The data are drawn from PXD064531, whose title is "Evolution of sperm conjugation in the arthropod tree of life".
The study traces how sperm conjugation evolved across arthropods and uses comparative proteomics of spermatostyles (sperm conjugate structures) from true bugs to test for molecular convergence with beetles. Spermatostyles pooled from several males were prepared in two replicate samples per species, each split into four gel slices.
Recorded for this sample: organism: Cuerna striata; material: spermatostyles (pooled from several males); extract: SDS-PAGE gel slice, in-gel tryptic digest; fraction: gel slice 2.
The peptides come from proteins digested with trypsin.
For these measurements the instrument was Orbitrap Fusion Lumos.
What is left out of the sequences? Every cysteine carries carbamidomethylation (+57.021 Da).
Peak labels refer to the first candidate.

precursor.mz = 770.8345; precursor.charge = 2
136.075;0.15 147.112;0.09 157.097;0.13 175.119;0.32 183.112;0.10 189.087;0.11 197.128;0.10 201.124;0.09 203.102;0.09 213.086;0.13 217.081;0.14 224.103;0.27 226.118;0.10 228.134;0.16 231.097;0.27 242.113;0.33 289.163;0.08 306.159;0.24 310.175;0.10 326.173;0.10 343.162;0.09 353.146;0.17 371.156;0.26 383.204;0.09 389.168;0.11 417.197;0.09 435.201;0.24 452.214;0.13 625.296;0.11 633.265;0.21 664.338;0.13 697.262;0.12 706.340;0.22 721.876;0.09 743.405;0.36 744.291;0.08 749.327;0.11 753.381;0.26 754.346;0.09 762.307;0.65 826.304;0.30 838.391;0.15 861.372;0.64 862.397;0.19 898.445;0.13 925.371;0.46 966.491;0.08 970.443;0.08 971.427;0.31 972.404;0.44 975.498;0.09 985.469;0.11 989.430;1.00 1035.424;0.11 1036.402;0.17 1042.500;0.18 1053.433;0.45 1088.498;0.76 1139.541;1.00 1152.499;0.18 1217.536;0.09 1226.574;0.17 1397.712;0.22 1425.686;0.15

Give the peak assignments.
175.119	y(1) +R
306.159	y(2) +M
435.201	y(3) +E
697.262	y(5) +M(ox)D
826.304	y(6) +E
925.371	y(7) +V
1053.433	y(8) +Q
1152.499	y(9) +V
389.168	b(4)
633.265	y(5)-CH4SO
762.307	y(6)-CH4SO
861.372	y(7)-CH4SO
989.430	y(8)-CH4SO
1035.424	y(8)-H2O
1036.402	y(8)-NH3
1088.498	y(9)-CH4SO
1217.536	y(10)-CH4SO
242.113	b(3)-H2O
371.156	b(4)-H2O

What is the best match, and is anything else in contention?
#1 GTTEVQVEM(ox)DEMR - 0.99

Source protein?
Major facilitator superfamily (MFS) profile domain-containing protein (g.12404, A0A1B6F454, Cuerna arida), residues 243 to 255 (other genes whose proteins hold it: 1).

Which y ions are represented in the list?
y1, y2, y3, y5, y6, y7, y8 and y9.

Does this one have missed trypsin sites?
None present.